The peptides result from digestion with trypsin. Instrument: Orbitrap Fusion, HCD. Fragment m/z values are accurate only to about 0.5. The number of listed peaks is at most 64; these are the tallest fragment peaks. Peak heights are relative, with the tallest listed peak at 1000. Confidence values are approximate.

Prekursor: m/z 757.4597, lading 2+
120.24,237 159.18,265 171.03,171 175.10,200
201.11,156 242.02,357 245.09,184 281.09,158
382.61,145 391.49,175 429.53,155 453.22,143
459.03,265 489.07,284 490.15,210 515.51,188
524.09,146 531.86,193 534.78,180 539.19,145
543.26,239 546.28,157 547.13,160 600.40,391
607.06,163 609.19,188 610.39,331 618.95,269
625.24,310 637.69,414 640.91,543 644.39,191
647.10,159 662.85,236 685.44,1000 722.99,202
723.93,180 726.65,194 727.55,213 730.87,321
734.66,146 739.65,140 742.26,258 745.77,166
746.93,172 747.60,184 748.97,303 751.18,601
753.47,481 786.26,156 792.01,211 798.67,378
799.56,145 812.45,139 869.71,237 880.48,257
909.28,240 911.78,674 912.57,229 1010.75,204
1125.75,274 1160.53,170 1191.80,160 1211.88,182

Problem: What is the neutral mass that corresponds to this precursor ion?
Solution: 1512.905 Da, obtained as 2 × (m/z − 1.00728).

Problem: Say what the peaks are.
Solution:
175.10 y1+
515.51 y4+
685.44 y6+
798.67 y7+
911.78 y8+
1010.75 y9+
1125.75 y10+
171.03 b2+
242.02 b3+
610.39 y5-H2O+
120.24 F immonium
799.56 y7+ isotope

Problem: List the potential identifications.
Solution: LGAFDVLIGINLLR
Confidence: very strong, 99%